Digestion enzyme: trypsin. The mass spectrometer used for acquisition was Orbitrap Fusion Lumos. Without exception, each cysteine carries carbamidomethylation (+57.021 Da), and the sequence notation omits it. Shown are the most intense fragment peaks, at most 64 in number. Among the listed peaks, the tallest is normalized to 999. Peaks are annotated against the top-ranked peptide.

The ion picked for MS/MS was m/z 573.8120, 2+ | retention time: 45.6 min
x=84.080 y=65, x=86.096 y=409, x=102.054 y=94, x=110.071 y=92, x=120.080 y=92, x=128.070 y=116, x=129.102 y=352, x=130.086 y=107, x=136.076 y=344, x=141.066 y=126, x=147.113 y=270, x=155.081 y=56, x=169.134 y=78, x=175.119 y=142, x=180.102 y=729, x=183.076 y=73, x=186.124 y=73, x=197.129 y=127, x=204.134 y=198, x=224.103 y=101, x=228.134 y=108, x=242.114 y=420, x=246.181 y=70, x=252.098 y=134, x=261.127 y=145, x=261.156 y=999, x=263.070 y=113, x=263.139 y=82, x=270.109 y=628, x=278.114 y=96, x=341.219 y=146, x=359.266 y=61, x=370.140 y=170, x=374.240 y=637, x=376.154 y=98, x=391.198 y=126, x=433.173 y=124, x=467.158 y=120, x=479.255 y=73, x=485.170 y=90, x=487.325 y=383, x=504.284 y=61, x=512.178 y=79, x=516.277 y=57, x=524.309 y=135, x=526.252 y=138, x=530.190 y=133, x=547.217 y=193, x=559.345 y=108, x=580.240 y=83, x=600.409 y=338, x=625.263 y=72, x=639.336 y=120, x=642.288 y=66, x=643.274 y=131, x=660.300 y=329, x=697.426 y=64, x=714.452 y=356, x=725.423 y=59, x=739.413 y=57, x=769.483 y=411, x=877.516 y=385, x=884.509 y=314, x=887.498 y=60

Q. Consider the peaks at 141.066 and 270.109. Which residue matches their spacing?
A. The two peaks differ by 129.043; this matches glutamate (E), residue mass 129.043.

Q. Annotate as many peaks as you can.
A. y1 = 147.113; y2 = 261.156; y3 = 374.240; y4 = 487.325; y7 = 877.516; b1 = 141.066; b2 = 270.109; b5 = 660.300; y1-H2O = 129.102; y1-NH3 = 130.086; b2-H2O = 252.098; b5-H2O = 642.288; b5-NH3 = 643.274; a2 = 242.114; int. LN = 228.134; int. LLN = 341.219; int. FKD = 391.198; int. FKDL = 504.284; imm(K-NH3) = 84.080; imm(L/I) = 86.096; imm(E) = 102.054; imm(F) = 120.080

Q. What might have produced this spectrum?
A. {"[Delta:H(2)C(2)]-NEFKDLLNK": "85%"}